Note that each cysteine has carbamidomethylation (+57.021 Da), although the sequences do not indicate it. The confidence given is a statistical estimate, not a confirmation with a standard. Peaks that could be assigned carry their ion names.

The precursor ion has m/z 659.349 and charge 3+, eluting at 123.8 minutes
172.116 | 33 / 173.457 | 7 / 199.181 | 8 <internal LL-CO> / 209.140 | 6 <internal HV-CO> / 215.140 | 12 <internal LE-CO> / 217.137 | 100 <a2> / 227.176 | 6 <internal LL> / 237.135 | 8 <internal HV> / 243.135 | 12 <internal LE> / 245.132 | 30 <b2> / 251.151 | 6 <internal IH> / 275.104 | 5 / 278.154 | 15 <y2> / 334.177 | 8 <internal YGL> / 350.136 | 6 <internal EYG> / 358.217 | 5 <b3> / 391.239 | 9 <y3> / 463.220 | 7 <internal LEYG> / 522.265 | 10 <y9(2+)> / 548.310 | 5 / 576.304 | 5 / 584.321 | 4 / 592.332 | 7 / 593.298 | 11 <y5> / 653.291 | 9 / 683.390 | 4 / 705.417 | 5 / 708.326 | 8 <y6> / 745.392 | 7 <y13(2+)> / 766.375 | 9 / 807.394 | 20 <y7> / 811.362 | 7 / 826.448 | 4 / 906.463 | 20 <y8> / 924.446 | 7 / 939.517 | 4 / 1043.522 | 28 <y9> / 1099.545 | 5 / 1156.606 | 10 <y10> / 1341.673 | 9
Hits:
#1 MLLEYGLIHVVDSDLMK (very high)
Calculated mass: 1975.0159 Da; Intensity explained: 73%; Cleavages seen: 11 of 16; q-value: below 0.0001; Precursor neutral mass: 1975.025 Da; Residues the ladder does not order: M1-L2, Y5-L7, S13-D14, M16-K17

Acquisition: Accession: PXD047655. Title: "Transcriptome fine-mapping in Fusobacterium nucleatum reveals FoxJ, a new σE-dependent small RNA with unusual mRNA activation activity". Sample organism: Fusobacterium nucleatum subsp. nucleatum ATCC 23726. Sample details: strain: ATCC 23726; material: cells; genome: NZ_CP028109.1. Cleavage enzyme: trypsin. Precursors were fragmented using HCD; instrument: Orbitrap Fusion.